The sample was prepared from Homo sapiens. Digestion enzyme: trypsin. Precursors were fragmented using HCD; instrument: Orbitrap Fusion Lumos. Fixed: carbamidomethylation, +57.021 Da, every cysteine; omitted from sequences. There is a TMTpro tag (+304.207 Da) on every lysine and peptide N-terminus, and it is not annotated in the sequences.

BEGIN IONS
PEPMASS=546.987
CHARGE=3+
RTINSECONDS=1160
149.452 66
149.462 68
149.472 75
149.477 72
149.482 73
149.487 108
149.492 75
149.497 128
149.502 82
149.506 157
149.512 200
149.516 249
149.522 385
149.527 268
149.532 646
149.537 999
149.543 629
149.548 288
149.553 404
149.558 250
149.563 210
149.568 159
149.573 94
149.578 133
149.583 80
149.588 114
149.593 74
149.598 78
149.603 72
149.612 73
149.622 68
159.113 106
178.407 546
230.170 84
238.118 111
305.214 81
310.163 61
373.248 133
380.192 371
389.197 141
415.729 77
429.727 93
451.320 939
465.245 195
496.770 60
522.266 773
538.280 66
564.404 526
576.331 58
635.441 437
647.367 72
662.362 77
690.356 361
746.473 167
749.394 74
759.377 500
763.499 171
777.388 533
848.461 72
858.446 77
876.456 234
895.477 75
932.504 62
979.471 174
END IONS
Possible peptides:
1. CGPASVQAIK | 99%
Elemental formula: C59[13C]14H125N15[15N]4O20S; Monoisotopic mass: 1637.9420 Da; Bonds covered: 8 of 9; Source protein: Coagulation factor XIII A chain (F13A1, P00488); Organism: Homo sapiens; Measured neutral mass: 1637.939 Da; Residues the ladder does not order: P3-A4
Fragment matches:
mz,ion
305.214,whole tag
451.320,y1
465.245,b1
522.266,b2
564.404,y2
635.441,y3
662.362,a4
690.356,b4
746.473,y4-NH3
749.394,a5
759.377,b5-H2O
763.499,y4
777.388,b5
848.461,a6
858.446,b6-H2O
876.456,b6